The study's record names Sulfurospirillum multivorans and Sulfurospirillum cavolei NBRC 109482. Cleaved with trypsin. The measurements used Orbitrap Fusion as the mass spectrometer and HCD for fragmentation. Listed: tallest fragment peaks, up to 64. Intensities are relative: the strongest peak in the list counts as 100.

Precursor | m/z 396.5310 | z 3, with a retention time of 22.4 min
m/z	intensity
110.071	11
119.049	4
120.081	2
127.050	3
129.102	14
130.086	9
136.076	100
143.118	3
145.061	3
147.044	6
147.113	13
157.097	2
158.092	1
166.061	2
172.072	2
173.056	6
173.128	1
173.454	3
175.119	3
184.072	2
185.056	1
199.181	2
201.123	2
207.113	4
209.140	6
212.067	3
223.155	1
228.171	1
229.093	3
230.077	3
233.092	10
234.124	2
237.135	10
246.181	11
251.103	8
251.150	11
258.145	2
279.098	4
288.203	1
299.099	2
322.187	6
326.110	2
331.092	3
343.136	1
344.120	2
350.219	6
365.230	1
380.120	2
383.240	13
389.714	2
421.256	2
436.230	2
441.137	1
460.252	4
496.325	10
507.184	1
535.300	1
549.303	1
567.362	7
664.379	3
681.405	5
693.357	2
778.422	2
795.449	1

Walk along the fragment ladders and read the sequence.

The neutral mass of the precursor (m/z 396.5310, 3+) is 1186.571 Da.

y ladder (C-terminus first), start = water + proton (19.018):
y1 147.113: +128.095 = K
y2 246.181: +99.068 = V
y3 383.240: +137.059 = H
y4 496.325: +113.085 = L/I
y5 567.362: +71.037 = A
y6 681.405: +114.043 = N
y7 795.449: +114.044 = N
Intact peptide (MH+) less the final y ion: 392.13 = a gap, not read here

Reading the b ions from the N-terminus, with a proton (1.007) as the start:
b2 279.098: +278.091 = a gap that may be D + Y, or F + M, or M + M(+15.99) (this step gives no order)
b ion 507.184: +228.086 = a gap that may be M + P, or N + N (this step gives no order)

From b 279.098, y 795.449 and the neutral mass: 114.04 = a gap consistent with N, or G + G

So far the sequence reads [278.091 Da][114.04 Da]NNALHVK, with masses in place of the unread parts. Each L may be isoleucine.

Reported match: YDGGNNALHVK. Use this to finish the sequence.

278.091 = YD (calculated 278.090)
114.04 = GG (calculated 114.043)
Peptide mass: 1186.573 Da (calculated).

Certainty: 99%
Peak assignments:
* 110.071 = Imm-H
* 129.102 = y1-H2O
* 130.086 = y1-NH3
* 136.076 = Imm-Y
* 145.061 = internal-DG-CO
* 147.113 = y1
* 172.072 = internal-GN
* 173.056 = internal-DG
* 209.140 = internal-HV-CO
* 223.155 = internal-LH-CO
* 228.171 = y2-H2O
* 229.093 = internal-NN
* 230.077 = internal-DGG
* 237.135 = internal-HV
* 246.181 = y2
* 251.103 = a2
* 251.150 = internal-LH
* 279.098 = b2
* 322.187 = internal-ALH
* 343.136 = internal-GGNN
* 344.120 = internal-DGGN
* 350.219 = internal-LHV
* 365.230 = y3-H2O
* 383.240 = y3
* 389.714 = y7-NH3++
* 421.256 = internal-ALHV
* 436.230 = internal-NALH
* 496.325 = y4
* 507.184 = b5
* 567.362 = y5
* 664.379 = y6-NH3
* 681.405 = y6
* 778.422 = y7-NH3
* 795.449 = y7